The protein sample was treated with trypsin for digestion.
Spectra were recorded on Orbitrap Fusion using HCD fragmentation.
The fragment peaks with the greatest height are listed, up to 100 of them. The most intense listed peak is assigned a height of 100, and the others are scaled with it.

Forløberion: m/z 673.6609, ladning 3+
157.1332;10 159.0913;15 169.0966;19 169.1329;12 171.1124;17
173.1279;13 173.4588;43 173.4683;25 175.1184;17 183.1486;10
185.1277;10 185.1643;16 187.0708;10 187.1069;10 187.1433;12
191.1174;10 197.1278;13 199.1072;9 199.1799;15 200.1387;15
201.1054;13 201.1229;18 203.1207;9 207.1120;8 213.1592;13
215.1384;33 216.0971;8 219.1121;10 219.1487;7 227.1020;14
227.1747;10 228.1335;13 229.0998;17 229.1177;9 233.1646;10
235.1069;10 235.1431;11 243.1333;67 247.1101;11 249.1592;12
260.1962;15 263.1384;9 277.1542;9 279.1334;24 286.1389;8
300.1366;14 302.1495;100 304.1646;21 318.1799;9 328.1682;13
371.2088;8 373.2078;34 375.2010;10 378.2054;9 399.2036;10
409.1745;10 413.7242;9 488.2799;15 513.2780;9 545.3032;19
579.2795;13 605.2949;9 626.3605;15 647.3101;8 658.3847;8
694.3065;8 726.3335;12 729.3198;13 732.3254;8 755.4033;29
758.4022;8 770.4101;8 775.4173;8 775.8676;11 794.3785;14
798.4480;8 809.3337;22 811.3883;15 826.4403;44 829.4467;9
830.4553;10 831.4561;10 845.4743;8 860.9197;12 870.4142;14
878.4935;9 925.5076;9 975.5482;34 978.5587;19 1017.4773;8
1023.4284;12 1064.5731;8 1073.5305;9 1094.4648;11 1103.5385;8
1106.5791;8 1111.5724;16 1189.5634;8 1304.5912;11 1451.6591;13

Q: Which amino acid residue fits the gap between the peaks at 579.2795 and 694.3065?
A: Measured gap 115.0270 versus residue mass 115.0269: a match to aspartate (D).

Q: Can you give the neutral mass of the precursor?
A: Result 2017.961 Da; calc: (m/z − 1.00728) × 3.

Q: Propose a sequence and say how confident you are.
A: RNELIEAVADVDDGIM[+15.9949]DK (99%)

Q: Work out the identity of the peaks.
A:
409.1745 y3
579.2795 y5
694.3065 y6
809.3337 y7
1023.4284 y9
1094.4648 y10
513.2780 b4
626.3605 b5
755.4033 b6
378.2054 b6^2
826.4403 b7
413.7242 b7^2
925.5076 b8
1111.5724 b10
870.4142 b16-H2O^2
798.4480 a7

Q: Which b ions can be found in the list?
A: b4, b5, b6, b7, b8 and b10.

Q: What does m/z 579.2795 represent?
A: At m/z 579.2795 the ion is y5, which denotes the last 5 residues (GIMDK), charge 1+.

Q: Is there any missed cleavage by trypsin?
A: The sequence shows 1: after R1.

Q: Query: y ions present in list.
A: y3, y5, y6, y7, y9 and y10.